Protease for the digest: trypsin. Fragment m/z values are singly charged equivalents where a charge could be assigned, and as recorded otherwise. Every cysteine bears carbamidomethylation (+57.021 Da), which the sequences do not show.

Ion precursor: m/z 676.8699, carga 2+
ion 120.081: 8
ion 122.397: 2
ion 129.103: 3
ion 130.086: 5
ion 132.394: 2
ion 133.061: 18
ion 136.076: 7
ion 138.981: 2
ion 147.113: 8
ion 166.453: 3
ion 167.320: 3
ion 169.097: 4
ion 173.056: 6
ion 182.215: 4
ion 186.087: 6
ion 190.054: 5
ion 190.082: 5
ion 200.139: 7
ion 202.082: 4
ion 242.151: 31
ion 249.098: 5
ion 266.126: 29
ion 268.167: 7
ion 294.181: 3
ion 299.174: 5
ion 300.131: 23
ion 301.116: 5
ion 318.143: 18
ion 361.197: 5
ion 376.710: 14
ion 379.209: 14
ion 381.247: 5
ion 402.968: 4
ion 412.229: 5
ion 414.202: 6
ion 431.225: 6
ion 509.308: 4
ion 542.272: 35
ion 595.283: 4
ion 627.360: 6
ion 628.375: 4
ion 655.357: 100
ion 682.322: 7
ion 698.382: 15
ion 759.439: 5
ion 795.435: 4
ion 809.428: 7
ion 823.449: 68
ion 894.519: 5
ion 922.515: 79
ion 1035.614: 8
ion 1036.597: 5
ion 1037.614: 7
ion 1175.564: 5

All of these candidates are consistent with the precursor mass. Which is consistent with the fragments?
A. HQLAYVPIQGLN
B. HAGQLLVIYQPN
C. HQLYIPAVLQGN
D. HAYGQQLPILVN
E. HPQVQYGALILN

Best fit: C
Matched b and y fragment ions: 6 for A, 2 for B, 14 for C, 1 for D and 1 for E.

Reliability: 99%
Interpreted peaks: 133.061 -> y1, 136.076 -> imm. Y, 169.097 -> int(PA), 173.056 -> y2-NH3, 186.087 -> int(QG), 190.082 -> y2, 242.151 -> int(QL), 249.098 -> b2-NH3, 266.126 -> b2, 268.167 -> int(PAV), 299.174 -> int(LQG), 300.131 -> y3-H2O, 301.116 -> y3-NH3, 318.143 -> y3, 361.197 -> b3-H2O, 376.710 -> b6++, 379.209 -> b3, 381.247 -> int(IPAV), 412.229 -> b7++, 414.202 -> y4-NH3, 431.225 -> y4, 509.308 -> int(PAVLQ), 542.272 -> b4, 627.360 -> a5, 655.357 -> b5, 698.382 -> y7, 823.449 -> b7, 894.519 -> a8, 922.515 -> b8, 1035.614 -> b9